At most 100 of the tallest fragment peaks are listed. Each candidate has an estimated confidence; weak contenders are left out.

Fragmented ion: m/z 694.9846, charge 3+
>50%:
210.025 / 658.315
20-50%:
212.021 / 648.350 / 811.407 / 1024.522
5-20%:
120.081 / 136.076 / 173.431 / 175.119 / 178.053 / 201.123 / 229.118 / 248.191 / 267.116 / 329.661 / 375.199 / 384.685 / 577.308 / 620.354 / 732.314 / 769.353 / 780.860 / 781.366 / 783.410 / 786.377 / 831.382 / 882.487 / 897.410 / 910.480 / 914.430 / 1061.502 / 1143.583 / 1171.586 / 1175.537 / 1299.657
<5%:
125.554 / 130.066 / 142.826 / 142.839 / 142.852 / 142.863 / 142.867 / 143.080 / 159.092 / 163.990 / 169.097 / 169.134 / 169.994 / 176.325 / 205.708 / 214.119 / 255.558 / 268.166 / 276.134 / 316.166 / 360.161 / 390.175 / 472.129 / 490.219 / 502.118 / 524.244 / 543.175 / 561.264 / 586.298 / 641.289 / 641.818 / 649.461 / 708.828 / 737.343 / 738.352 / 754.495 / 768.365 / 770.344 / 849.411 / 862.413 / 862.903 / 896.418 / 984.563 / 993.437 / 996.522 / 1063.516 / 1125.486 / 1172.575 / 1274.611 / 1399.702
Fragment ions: y2 +PK[Label:2H(4)] (248.191), y6 (754.495), y8 +DD (984.563), y12 2+ (708.828), y13 2+ +G (737.343), y14 2+ +S (780.860), y15 2+ +Y (862.413), b2 +VE (229.118), b3 +M (360.161), a2 (201.123), imm F (120.081), imm Y (136.076), y14 2+ iso1 (781.366)
Suggested sequence: VEMYSGSDDDDDFNK[Label:2H(4)]LPK[Label:2H(4)]
Est. probability: 80%
Alternative assignments: other, probability 20%
Measured neutral mass: 2081.932 Da

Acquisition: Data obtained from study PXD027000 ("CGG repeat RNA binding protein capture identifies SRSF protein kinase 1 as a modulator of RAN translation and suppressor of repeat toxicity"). Taxonomy: Homo sapiens. The enzyme used for digestion was trypsin. Instrument and fragmentation method: Orbitrap Fusion, HCD.